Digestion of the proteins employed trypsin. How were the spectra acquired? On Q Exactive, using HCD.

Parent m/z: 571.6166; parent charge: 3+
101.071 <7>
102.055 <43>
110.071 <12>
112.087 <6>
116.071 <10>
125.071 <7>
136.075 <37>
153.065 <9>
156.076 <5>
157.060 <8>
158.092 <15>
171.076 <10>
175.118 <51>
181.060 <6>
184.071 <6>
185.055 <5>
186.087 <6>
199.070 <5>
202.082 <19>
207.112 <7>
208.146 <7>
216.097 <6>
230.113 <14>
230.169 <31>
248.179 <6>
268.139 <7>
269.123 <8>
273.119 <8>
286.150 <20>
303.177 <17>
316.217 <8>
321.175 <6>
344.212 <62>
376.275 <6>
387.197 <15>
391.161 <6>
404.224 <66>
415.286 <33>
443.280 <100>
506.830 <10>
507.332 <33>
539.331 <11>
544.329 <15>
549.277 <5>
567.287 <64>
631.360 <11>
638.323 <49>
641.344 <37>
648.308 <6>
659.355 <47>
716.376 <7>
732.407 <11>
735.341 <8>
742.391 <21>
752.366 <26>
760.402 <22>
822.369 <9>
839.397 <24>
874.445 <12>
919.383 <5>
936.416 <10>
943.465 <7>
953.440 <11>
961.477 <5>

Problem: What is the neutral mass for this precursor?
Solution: 1711.828 Da = 3 × (m/z − 1.00728).

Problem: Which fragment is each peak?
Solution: {"175.12": "y1+ +R", "303.18": "y2+ +Q", "404.22": "y3+ +T", "567.29": "y4+ +Y", "638.32": "y5+ +A", "752.37": "y6+ +N", "839.40": "y7+ +S", "953.44": "y8+ +N", "344.21": "b1+ +[TMT6plex]-N", "443.28": "b2+ +V", "659.36": "b4+ +ES", "760.40": "b5+ +T", "874.45": "b6+ +N", "961.48": "b7+ +S", "158.09": "y1-NH3+", "286.15": "y2-NH3+", "387.20": "y3-NH3+", "549.28": "y4-H2O+", "735.34": "y6-NH3+", "822.37": "y7-NH3+", "936.42": "y8-NH3+", "641.34": "b4-H2O+", "742.39": "b5-H2O+", "943.47": "b7-H2O+", "316.22": "a1+", "415.29": "a2+", "544.33": "a3+", "631.36": "a4+", "732.41": "a5+", "184.07": "internal-NS-H2O", "186.09": "internal-NA", "202.08": "internal-NS", "216.10": "internal-TN", "230.11": "internal-TQ", "273.12": "internal-SNA", "101.07": "immonium Q", "102.06": "immonium E", "112.09": "immonium R-NH3", "136.08": "immonium Y", "230.17": "whole tag"}

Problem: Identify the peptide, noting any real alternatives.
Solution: [TMT6plex]-NVESTNSNAYTQR, very strong, 99%

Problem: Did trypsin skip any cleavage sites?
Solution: Zero.